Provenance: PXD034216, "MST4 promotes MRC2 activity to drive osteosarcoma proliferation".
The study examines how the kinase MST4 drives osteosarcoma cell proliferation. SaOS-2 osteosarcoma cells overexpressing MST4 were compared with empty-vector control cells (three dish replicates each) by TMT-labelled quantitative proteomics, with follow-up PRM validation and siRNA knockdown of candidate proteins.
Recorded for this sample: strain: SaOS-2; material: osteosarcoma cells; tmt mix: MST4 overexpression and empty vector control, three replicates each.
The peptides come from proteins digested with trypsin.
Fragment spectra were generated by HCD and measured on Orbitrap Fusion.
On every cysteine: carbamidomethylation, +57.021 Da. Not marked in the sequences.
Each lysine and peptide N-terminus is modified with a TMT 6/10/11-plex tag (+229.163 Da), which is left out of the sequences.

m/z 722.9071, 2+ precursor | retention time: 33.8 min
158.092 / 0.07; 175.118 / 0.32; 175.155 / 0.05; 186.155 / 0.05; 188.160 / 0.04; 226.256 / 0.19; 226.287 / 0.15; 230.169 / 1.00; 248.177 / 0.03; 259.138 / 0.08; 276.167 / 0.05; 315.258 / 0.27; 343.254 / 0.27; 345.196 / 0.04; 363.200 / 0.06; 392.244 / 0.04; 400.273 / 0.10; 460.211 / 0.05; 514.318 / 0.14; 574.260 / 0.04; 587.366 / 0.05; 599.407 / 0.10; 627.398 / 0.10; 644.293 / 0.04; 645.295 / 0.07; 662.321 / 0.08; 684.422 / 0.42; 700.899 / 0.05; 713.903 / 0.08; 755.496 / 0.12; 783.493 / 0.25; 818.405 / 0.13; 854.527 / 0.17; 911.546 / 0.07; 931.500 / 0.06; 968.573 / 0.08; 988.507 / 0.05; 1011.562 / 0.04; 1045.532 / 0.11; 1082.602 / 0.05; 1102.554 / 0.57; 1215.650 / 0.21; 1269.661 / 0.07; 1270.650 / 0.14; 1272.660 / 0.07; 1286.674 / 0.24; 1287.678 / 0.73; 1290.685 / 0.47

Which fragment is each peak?
175.118 = y1 | 276.167 = y2 | 363.200 = y3 | 662.321 = y7 | 818.405 = y9 | 931.500 = y10 | 988.507 = y11 | 1045.532 = y12 | 1102.554 = y13 | 343.254 = b1 | 400.273 = b2 | 514.318 = b4 | 627.398 = b5 | 684.422 = b6 | 783.493 = b7 | 854.527 = b8 | 911.546 = b9 | 968.573 = b10 | 1082.602 = b11 | 158.092 = y1-17 | 259.138 = y2-17 | 460.211 = y4-17 | 574.260 = y6-17 | 645.295 = y7-17 | 315.258 = a1 | 599.407 = a5 | 755.496 = a7 | 713.903 = parent-18(2+) | 230.169 = whole tag

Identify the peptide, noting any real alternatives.
LGGGLGVAGGNSTR (firm, 99%)

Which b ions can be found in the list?
b1, b2, b4, b5, b6, b7, b8, b9, b10 and b11.